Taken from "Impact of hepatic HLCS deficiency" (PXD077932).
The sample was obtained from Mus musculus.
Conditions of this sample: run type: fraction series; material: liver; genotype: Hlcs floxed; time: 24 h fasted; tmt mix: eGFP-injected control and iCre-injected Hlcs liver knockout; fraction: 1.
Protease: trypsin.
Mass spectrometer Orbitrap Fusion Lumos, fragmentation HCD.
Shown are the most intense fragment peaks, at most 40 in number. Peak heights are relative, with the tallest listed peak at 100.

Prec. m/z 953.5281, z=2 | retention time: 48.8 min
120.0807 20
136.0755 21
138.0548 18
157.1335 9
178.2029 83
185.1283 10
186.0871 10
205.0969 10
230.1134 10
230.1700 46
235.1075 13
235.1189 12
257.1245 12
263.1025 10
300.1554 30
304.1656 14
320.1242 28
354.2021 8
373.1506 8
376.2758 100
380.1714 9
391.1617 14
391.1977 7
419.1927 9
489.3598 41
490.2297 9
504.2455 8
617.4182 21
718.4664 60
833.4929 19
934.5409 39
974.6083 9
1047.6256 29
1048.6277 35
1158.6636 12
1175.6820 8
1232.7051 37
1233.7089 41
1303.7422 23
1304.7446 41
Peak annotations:
* 376.28 = y(1) +K(+229.16)
* 489.36 = y(2) +I
* 617.42 = y(3) +Q
* 718.47 = y(4) +T
* 833.49 = y(5) +D
* 934.54 = y(6) +T
* 1047.63 = y(7) +L
* 1175.68 = y(8) +Q
* 1232.71 = y(9) +G
* 1303.74 = y(10) +A
* 185.13 = b(2) +LA
* 300.16 = b(3) +D
* 504.25 = b(5) +FG
* 1158.66 = y(8)-NH3
* 157.13 = a(2)
* 186.09 = int GQ
* 205.10 = int FG
* 230.11 = int TQ
* 235.11 = int DF-CO
* 257.12 = int AGQ
* 263.10 = int DF
* 304.17 = int FGV
* 320.12 = int DFG
* 391.16 = int ADFG
* 419.19 = int DFGV
* 120.08 = imm. F
* 230.17 = whole tag
* 1048.63 = y(7) 13C
* 1233.71 = y(9) 13C
Potential peptides:
- LADFGVAGQLTDTQIK(+229.16) (prob. 0.99)
Precursor mass error: +0.3 ppm | Matched intensity: 76% | Bond coverage: 13 of 15 | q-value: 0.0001 | Precursor neutral mass: 1905.042 Da | Residues the ladder does not order: L1-A2, F4-G5